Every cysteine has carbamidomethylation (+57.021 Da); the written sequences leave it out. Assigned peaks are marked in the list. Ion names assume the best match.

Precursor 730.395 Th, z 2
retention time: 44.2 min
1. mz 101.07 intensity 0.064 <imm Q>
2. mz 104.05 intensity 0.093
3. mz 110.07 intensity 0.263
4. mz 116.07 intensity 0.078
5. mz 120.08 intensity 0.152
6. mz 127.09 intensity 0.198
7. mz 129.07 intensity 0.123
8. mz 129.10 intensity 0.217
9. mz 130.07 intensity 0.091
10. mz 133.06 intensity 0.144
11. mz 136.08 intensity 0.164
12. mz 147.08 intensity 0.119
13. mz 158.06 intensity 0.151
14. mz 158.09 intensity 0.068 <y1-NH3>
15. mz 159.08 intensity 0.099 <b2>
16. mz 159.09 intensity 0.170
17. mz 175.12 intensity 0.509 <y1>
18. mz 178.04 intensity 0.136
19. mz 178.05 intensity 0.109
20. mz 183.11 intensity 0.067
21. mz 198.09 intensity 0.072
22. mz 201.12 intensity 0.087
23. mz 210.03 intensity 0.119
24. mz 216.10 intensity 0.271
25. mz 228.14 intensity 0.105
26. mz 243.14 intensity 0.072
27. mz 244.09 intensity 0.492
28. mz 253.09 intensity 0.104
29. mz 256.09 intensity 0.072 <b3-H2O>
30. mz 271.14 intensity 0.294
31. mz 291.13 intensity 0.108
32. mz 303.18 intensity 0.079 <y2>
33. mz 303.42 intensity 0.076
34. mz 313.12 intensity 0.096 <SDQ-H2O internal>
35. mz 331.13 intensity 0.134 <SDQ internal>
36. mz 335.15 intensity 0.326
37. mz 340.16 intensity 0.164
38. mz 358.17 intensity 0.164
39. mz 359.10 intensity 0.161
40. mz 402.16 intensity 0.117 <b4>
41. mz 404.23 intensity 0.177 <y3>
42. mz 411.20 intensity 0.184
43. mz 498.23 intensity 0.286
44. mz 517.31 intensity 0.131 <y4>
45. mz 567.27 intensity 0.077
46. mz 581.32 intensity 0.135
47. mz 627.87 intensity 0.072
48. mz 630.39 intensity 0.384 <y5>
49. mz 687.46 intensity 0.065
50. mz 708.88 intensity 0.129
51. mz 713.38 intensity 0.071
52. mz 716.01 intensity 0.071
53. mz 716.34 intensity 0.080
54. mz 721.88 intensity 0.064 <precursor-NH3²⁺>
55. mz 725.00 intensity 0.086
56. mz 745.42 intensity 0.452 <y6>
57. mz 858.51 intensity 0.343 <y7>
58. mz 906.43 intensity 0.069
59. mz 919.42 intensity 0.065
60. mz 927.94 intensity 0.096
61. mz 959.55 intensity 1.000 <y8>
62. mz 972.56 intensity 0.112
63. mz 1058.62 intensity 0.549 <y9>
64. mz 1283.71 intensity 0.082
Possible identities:
#1 ASDQVTIDLLTQR, probability 0.99
Formula: C61H106N18O23
Monoisotopic mass: 1458.7678 Da
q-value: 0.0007
Protein: Ferritin/DPS domain-containing protein (NITINOP_1435, A0A0S4KTB6)
Organism: Candidatus Nitrospira
Neutral mass: 1458.775 Da
Residues whose order the peaks leave open: A1-S2, D3-Q4

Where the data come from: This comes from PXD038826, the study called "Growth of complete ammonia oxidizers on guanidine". The sample was sourced from Candidatus Nitrospira inopinata. The peptides result from digestion with trypsin. Measured on Q Exactive HF (HCD).